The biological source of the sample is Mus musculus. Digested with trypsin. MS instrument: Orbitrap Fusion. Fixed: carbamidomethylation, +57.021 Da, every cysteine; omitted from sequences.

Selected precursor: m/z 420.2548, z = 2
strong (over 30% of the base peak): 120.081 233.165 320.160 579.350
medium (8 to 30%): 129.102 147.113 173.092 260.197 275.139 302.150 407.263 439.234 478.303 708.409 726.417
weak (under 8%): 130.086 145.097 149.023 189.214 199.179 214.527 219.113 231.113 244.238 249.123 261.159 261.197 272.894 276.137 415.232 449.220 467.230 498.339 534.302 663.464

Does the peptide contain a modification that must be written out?
No, none.

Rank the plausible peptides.
LFTAFIK
Confidence: 0.99

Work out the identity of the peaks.
120.081: F immonium
233.165: a2+
320.160: FTA internal
579.350: y5+
260.197: y2+
147.113: y1+
726.417: y6+
302.150: FTA-H2O internal
407.263: y3+
173.092: TA internal
129.102: y1-H2O+
478.303: y4+
708.409: y6-H2O+
130.086: y1-NH3+
231.113: FT-H2O internal
145.097: TA-CO internal
261.159: b2+
467.230: FTAF internal
249.123: FT internal
219.113: AF internal
415.232: b4-H2O+

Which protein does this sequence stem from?
Double-stranded RNA-specific editase 1 (Adarb1, Q91ZS8), residues 685 to 691.

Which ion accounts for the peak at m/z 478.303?
It is y4+ at m/z 478.303: the last 4 residues (AFIK), charge 1+.